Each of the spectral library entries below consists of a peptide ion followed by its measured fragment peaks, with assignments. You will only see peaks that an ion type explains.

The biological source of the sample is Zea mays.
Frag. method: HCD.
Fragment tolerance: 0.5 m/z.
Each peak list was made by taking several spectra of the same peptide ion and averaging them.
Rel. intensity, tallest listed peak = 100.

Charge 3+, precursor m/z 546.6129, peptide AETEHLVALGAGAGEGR
#1 moz = 157.15; I = 15; label = y1-H2O
#2 moz = 173.14; I = 14; label = a2
#3 moz = 175.15; I = 24; label = y1
#4 moz = 201.14; I = 19; label = b2
#5 moz = 215.13; I = 15; label = y2-NH3
#6 moz = 232.23; I = 37; label = y2
#7 moz = 418.31; I = 76; label = y4
#8 moz = 419.17; I = 11; label = y4 iso1
#9 moz = 489.32; I = 36; label = y5
#10 moz = 490.35; I = 11; label = y5 iso1
#11 moz = 568.34; I = 16; label = b5
#12 moz = 617.38; I = 33; label = y7
#13 moz = 674.45; I = 100; label = y8
#14 moz = 675.47; I = 19; label = y8 iso1
#15 moz = 681.41; I = 42; label = b6
#16 moz = 682.37; I = 12; label = b6 iso1
#17 moz = 719.53; I = 12; label = y15(2+)
#18 moz = 752.51; I = 14; label = a7
#19 moz = 780.50; I = 47; label = b7
#20 moz = 781.48; I = 11; label = b7 iso1
#21 moz = 787.52; I = 12; label = y9
#22 moz = 851.53; I = 77; label = b8
#23 moz = 852.52; I = 16; label = b8 iso1
#24 moz = 964.59; I = 12; label = b9
#25 moz = 1021.59; I = 23; label = b10
Conf.: 99%

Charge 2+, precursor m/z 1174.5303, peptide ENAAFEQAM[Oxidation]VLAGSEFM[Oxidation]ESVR
#1 moz = 175.15; I = 49; label = y1
#2 moz = 297.26; I = 38; label = b3-H2O
#3 moz = 315.20; I = 50; label = b3
#4 moz = 361.21; I = 31; label = y3
#5 moz = 368.25; I = 36; label = b4-H2O
#6 moz = 784.49; I = 36; label = y6
#7 moz = 1008.45; I = 31; label = b9
#8 moz = 1057.57; I = 100; label = y9
#9 moz = 1058.54; I = 43; label = y9 iso1
#10 moz = 1128.69; I = 62; label = y10
#11 moz = 1129.57; I = 53; label = y10 iso1
#12 moz = 1241.72; I = 72; label = y11
#13 moz = 1242.59; I = 31; label = y11 iso1
Conf.: 99%

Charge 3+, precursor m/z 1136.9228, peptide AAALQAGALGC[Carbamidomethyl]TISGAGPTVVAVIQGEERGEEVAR
#1 moz = 143.18; I = 5; label = b2
#2 moz = 214.12; I = 12; label = b3
#3 moz = 299.23; I = 5; label = a4
#4 moz = 455.31; I = 6; label = b5
#5 moz = 526.40; I = 6; label = b6
#6 moz = 583.41; I = 5; label = b7
#7 moz = 654.40; I = 8; label = b8
#8 moz = 821.68; I = 5; label = y15(2+)
#9 moz = 970.26; I = 6; label = y18(2+)
#10 moz = 998.90; I = 18; label = y19(2+)
#11 moz = 1062.92; I = 20; label = y21(2+)
#12 moz = 1106.37; I = 42; label = y22(2+)
#13 moz = 1162.95; I = 19; label = y23(2+)
#14 moz = 1213.55; I = 22; label = y24(2+)
#15 moz = 1293.54; I = 20; label = y25(2+)
#16 moz = 1322.07; I = 100; label = y26(2+)
#17 moz = 1378.61; I = 41; label = y27(2+)
#18 moz = 1442.68; I = 44; label = y29(2+)
#19 moz = 1478.19; I = 33; label = y30(2+)
#20 moz = 1542.18; I = 13; label = y31(2+)
Conf.: 99%

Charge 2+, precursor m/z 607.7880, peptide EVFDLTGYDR
#1 moz = 136.11; I = 22; label = imm(Y)
#2 moz = 157.14; I = 11; label = y1-H2O
#3 moz = 175.18; I = 43; label = y1
#4 moz = 201.16; I = 97; label = a2
#5 moz = 211.18; I = 18; label = b2-H2O
#6 moz = 358.24; I = 12; label = b3-H2O
#7 moz = 473.29; I = 22; label = b4-H2O
#8 moz = 510.32; I = 62; label = y4
#9 moz = 511.30; I = 11; label = y4 iso1
#10 moz = 611.35; I = 100; label = y5
#11 moz = 612.37; I = 20; label = y5 iso1
#12 moz = 724.45; I = 65; label = y6
#13 moz = 725.48; I = 15; label = y6 iso1
#14 moz = 839.50; I = 64; label = y7
#15 moz = 840.51; I = 13; label = y7 iso1
#16 moz = 986.53; I = 85; label = y8
#17 moz = 987.55; I = 25; label = y8 iso1
Conf.: 99%